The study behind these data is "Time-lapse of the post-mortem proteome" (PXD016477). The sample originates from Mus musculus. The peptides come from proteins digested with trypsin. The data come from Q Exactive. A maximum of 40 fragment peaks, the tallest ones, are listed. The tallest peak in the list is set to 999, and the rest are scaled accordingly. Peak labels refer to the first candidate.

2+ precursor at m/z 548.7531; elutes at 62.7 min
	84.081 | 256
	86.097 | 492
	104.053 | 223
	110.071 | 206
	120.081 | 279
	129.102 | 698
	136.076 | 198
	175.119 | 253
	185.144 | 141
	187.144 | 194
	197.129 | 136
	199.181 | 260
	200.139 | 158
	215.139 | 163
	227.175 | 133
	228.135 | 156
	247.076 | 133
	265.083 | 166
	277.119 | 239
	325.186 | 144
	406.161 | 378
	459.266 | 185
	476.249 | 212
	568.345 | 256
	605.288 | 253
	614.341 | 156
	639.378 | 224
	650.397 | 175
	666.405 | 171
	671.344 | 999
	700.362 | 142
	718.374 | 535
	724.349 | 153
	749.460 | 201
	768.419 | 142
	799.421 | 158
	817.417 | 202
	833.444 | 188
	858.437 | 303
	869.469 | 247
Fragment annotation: [(84.081, "imm. K-NH3"), (86.097, "imm. L/I"), (104.053, "imm. M"), (120.081, "imm. F"), (200.139, "b2"), (247.076, "y2-H2O"), (265.083, "y2"), (406.161, "internal FEE"), (476.249, "b4"), (605.288, "b5"), (700.362, "b6-H2O"), (718.374, "b6")]
Putative peptide: AKFEELNMD (near certain, 98%)
PTMs: none
Elemental formula: C47H73N11O17S
Calculated monoisotopic mass: 1095.4907 Da
Error: +0.9 ppm
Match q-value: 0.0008